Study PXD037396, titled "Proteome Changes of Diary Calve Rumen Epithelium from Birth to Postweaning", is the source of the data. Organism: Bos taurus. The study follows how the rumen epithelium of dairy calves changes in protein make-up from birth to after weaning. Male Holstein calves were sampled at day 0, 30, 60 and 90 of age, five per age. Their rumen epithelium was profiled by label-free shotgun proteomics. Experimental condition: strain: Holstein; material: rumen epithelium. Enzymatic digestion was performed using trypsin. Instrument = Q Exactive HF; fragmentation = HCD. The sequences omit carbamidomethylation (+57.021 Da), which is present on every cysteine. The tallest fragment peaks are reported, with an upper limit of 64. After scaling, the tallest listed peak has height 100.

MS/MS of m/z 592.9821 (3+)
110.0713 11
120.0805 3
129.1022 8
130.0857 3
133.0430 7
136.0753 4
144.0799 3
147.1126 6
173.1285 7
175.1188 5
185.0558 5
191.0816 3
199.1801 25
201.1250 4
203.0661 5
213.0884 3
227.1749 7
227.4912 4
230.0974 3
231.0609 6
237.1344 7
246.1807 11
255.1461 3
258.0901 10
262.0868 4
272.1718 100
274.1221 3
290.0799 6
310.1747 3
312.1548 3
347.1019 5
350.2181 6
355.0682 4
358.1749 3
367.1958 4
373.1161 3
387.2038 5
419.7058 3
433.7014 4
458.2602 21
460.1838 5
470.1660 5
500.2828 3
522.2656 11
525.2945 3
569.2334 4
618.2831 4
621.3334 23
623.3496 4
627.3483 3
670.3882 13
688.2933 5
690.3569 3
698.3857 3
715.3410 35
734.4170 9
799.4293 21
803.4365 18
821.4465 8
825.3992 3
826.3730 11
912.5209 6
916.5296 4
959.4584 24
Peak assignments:
y1+: 147.1126
y2+: 246.1807
y4+: 458.2602
y6+: 715.3410
y6++: 358.1749
b2+: 237.1344
b3+: 350.2181
b5+: 522.2656
b6+: 621.3334
b7+: 734.4170
b8+: 821.4465
y1-H2O+: 129.1022
y1-NH3+: 130.0857
y7-NH3+: 826.3730
b8-H2O+: 803.4365
b9-H2O+: 916.5296
internal PDV: 312.1548
internal CPD: 373.1161
internal PCPD: 470.1660
internal PCPDV: 569.2334
Imm-H: 110.0713
Imm-C(cam): 133.0430
Plausible peptides:
- VHLGDVISIQPCPDVK	99%
Monoisotopic mass: 1775.9240 Da
Precursor error: +0.3 ppm
Bond coverage: 10 of 15
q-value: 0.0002
Source protein: Transitional endoplasmic reticulum ATPase (VCP, Q3ZBT1)
Species: Bos taurus
Residues whose order the peaks leave open: V1-H2, G4-D5, I9-Q10, P11-C12, P13-D14